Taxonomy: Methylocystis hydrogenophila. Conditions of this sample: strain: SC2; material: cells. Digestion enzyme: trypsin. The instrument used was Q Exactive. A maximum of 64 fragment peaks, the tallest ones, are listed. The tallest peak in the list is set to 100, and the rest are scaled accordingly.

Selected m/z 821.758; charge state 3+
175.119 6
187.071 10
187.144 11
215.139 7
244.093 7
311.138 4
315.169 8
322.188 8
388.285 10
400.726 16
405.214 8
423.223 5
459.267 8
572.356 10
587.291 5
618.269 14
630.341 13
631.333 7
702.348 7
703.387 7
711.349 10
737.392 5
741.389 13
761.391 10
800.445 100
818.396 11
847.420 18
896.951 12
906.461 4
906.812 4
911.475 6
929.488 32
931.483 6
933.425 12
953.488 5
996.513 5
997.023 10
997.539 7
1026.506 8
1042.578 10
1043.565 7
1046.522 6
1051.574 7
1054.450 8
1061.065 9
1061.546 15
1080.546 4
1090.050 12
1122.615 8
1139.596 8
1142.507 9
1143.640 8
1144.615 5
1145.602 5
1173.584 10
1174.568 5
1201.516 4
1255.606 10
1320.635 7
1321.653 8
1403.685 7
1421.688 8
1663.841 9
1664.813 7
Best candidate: GEGVELRPGMFFTIEPMINLGR
Estimated confidence: firm
Lower-ranked matches: nothing close
Explained intensity: 50%
Precursor neutral mass: 2462.252 Da
Order taken from the database: G1-E2, E5-R7, P8-M10, N19-G21
Annotation: 800.45: y7; 929.49: y8; 400.73: y7^2+; 741.39: b7; 187.14: internal-TI-CO; 1173.58: b11; 711.35: b13^2+; 572.36: y5; 1042.58: y9; 187.07: b2; 1061.07: y18^2+; 459.27: y4; 1421.69: b13; 1026.51: b10; 244.09: b3; 215.14: internal-TI; 702.35: b13-H2O^2+; 1320.64: b12; 703.39: y6; 1403.69: b13-H2O; 931.48: y16-NH3^2+; 175.12: y1; 911.48: y8-H2O; 587.29: b11^2+